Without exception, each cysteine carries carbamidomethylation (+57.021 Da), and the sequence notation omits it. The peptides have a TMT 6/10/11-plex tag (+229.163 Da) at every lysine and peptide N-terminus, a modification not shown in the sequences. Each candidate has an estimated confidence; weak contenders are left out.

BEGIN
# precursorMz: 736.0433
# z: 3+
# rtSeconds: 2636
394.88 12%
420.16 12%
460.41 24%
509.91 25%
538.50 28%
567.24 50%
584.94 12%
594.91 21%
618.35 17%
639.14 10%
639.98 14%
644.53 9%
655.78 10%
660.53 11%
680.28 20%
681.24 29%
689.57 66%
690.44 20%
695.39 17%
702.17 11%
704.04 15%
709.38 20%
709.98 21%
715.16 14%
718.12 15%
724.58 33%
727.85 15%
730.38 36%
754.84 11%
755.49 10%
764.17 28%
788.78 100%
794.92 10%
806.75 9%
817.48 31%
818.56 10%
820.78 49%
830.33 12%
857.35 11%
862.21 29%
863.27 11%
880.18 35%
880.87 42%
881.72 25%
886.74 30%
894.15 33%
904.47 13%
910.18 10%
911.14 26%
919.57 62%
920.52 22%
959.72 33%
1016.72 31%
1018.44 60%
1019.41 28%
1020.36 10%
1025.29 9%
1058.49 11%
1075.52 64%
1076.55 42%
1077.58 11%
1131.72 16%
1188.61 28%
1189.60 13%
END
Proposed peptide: CIDAVMVLGNSHLFMNR
Assignment confidence: almost certain, 99%
Elemental formula: C92[13C]4H157N26[15N]O26S3 | Share of listed intensity explained: 54% | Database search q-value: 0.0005 | Protein: General transcription factor IIH subunit 3 (GTF2H3, Q13889) | Protein positions: 37-53 | Protein's organism: Homo sapiens | Observed mass: 2205.108 Da | Order taken from the database: C1-D3, V7-L8, G9-N10
Fragment matches:
420.16 y3
567.24 y4
680.28 y5
817.48 y6
904.47 y7
1075.52 y9
538.50 y9^2
644.53 y11^2
709.98 y12^2
794.92 y14^2
618.35 b3
689.57 b4
919.57 b6
1131.72 b8
695.39 b11^2
764.17 b12^2
820.78 b13^2
894.15 b14^2
959.72 b15^2
1016.72 b16^2
594.91 y10^2 or b9^2
1018.44 y8 or b7
1188.61 y10 or b9
730.38 precursor-H2O^3
690.44 b4 iso1
818.56 y6 iso1
920.52 b6 iso1
1076.55 y9 iso1

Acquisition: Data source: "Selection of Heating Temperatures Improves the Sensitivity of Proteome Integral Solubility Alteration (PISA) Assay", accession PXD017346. The specimen is from Homo sapiens. The sample: material: cell line lysate. Digested with trypsin. These are CID spectra acquired on Orbitrap Fusion. Fragment tolerance: 0.5 m/z.